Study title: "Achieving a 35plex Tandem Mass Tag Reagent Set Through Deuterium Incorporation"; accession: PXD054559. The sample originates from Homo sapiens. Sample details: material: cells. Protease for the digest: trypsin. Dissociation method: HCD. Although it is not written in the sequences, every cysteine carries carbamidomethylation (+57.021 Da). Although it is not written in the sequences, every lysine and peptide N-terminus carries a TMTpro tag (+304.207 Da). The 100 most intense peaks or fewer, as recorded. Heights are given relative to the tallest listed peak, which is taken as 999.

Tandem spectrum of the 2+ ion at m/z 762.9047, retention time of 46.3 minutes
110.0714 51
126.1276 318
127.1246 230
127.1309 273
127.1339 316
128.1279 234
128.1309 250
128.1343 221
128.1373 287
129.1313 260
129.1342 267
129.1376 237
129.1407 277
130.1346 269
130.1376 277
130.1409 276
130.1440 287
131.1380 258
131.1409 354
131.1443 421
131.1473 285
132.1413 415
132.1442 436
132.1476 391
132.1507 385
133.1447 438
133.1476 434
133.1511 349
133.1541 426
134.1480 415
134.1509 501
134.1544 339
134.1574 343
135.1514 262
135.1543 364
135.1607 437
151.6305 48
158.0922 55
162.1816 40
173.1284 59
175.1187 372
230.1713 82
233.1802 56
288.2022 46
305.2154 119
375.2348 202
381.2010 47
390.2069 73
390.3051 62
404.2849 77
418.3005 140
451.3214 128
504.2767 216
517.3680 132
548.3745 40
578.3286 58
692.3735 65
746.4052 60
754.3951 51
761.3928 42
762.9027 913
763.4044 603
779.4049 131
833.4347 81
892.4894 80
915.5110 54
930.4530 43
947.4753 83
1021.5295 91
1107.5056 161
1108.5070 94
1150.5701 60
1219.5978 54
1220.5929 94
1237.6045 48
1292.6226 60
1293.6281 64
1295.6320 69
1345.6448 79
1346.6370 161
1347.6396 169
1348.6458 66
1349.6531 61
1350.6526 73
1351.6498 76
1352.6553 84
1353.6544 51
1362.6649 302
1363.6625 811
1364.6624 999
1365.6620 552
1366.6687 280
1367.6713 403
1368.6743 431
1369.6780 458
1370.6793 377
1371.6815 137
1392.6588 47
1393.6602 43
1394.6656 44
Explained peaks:
ion	m/z
y1 +R	175.1187
y2 +I	288.2022
y3 +S	375.2348
y4 +E	504.2767
y6 +LE	746.4052
y7 +S	833.4347
y8 +N	947.4753
y9 +C	1107.5056
b1 +L	418.3005
b2 +C	578.3286
b3 +N	692.3735
b4 +S	779.4049
b5 +L	892.4894
b6 +E	1021.5295
b7 +E	1150.5701
b8 +S	1237.6045
y1-NH3	158.0922
y8-NH3	930.4530
b8-H2O	1219.5978
a1	390.3051
p-NH3++	754.3951
p++	762.9027
intact tag	305.2154
reporter	126.1276
reporter	127.1246
reporter	127.1309
reporter	127.1339
reporter	128.1279
reporter	128.1309
reporter	128.1343
reporter	128.1373
reporter	129.1313
reporter	129.1342
reporter	129.1376
reporter	129.1407
reporter	130.1346
reporter	130.1376
reporter	130.1409
reporter	130.1440
reporter	131.1380
reporter	131.1409
reporter	131.1443
reporter	131.1473
reporter	132.1413
reporter	132.1442
reporter	132.1476
reporter	132.1507
reporter	133.1447
reporter	133.1476
reporter	133.1511
reporter	133.1541
reporter	134.1480
reporter	134.1509
reporter	134.1544
reporter	134.1574
reporter	135.1514
reporter	135.1543
reporter	135.1607
p++ M+1	763.4044
y9 M+1	1108.5070
Interpretation: LCNSLEESIR
How sure: very high
Elemental formula: C57[13C]7H110N16[15N]2O22S | Mass error: +0.7 ppm | Backbone bonds with an ion: 9 of 9 | Observed mass: 1523.795 Da | Order not shown by the fragments: none